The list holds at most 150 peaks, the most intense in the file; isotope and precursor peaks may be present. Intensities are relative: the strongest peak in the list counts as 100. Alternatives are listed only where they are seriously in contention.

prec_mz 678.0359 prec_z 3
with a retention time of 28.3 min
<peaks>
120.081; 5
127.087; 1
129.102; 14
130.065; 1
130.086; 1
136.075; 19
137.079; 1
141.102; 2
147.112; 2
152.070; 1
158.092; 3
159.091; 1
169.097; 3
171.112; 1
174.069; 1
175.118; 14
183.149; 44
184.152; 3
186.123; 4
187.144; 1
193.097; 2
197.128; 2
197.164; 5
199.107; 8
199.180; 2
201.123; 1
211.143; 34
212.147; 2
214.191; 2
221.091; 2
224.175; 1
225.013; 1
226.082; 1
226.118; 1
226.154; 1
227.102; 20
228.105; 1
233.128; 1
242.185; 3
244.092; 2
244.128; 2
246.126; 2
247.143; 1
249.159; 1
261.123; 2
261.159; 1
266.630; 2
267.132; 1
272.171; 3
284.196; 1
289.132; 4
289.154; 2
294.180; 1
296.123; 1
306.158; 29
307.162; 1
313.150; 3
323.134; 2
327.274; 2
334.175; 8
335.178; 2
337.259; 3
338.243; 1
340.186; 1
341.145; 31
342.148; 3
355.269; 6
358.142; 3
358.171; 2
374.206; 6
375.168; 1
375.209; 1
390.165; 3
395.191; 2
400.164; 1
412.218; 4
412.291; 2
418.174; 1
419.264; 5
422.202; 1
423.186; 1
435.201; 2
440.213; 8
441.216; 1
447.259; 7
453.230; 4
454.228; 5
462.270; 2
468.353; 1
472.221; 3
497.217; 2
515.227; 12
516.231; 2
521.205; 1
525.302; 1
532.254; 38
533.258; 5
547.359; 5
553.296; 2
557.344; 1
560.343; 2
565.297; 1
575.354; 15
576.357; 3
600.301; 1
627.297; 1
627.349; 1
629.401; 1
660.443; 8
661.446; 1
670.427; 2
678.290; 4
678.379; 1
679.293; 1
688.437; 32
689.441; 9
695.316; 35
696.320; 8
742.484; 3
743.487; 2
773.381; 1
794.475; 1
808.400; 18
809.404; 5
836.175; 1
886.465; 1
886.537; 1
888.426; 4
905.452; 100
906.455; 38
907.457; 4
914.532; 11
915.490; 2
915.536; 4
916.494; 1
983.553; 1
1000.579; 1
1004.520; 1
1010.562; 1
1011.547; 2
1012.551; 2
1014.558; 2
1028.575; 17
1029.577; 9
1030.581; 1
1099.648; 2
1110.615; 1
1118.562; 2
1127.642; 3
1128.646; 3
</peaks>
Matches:
1) KLIGYLPENVPLYPEMR: 99%
Monoisotopic mass: 2031.0863 Da
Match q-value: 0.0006
From protein: Putative ABC-type transport system (ATPase component) (KsCSTR_20420, Q1Q2T1)
Measured neutral mass: 2031.086 Da
Order not shown by the fragments: K1-L2, P7-E8
Assignments: 175.118 -> y1, 306.158 -> y2, 435.201 -> y3, 532.254 -> y4, 266.630 -> y4(2+), 695.316 -> y5, 808.400 -> y6, 905.452 -> y7, 453.230 -> y7(2+), 1004.520 -> y8, 1118.562 -> y9, 242.185 -> b2, 355.269 -> b3, 412.291 -> b4, 575.354 -> b5, 688.437 -> b6, 914.532 -> b8, 1028.575 -> b9, 1127.642 -> b10, 158.092 -> y1-17, 289.132 -> y2-17, 418.174 -> y3-17, 515.227 -> y4-17, 888.426 -> y7-17, 224.175 -> b2-18, 337.259 -> b3-18, 338.243 -> b3-17, 557.344 -> b5-18, 670.427 -> b6-18, 1010.562 -> b9-18, 1011.547 -> b9-17, 1110.615 -> b10-17, 214.191 -> a2, 327.274 -> a3, 547.359 -> a5, 660.443 -> a6, 886.537 -> a8, 1000.579 -> a9, 1099.648 -> a10, 171.112 -> internal-IG, 183.149 -> internal-LP-28, 193.097 -> internal-GY-28, 197.128 -> internal-VP, 199.107 -> internal-PE-28, 211.143 -> internal-LP, 221.091 -> internal-GY, 226.082 -> internal-EN-18, 227.102 -> internal-PE, 233.128 -> internal-YP-28, 244.092 -> internal-EN, 261.123 -> internal-YP, 284.196 -> internal-LIG, 323.134 -> internal-PEN-18, 334.175 -> internal-IGY, 340.186 -> internal-LPE, 341.145 -> internal-PEN, 358.142 -> internal-PEM, 374.206 -> internal-YLP, 390.165 -> internal-YPE, 440.213 -> internal-PENV, 447.259 -> internal-LIGY, 454.228 -> internal-LPEN, 521.205 -> internal-YPEM, 600.301 -> internal-PLYPE, 136.075 -> immonium Y, 137.079 -> immonium Y M+1, 184.152 -> internal-LP-28 M+1, 212.147 -> internal-LP M+1, 228.105 -> internal-PE M+1, 267.132 -> y4(2+) M+1, 307.162 -> y2 M+1, 335.178 -> internal-IGY M+1, 342.148 -> internal-PEN M+1, 375.209 -> internal-YLP M+1, 441.216 -> internal-PENV M+1, 516.231 -> y4-17 M+1, 533.258 -> y4 M+1, 576.357 -> b5 M+1, 661.446 -> a6 M+1, 689.441 -> b6 M+1, 696.320 -> y5 M+1, 809.404 -> y6 M+1, 906.455 -> y7 M+1, 907.457 -> y7 M+2, 915.536 -> b8 M+1, 1012.551 -> b9-17 M+1, 1029.577 -> b9 M+1, 1030.581 -> b9 M+2, 1128.646 -> b10 M+1

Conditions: The study covers Candidatus Kuenenia stuttgartensis and Candidatus Brocadia sapporoensis. The digest was prepared with trypsin. Acquisition details: instrument Q Exactive, fragmentation HCD.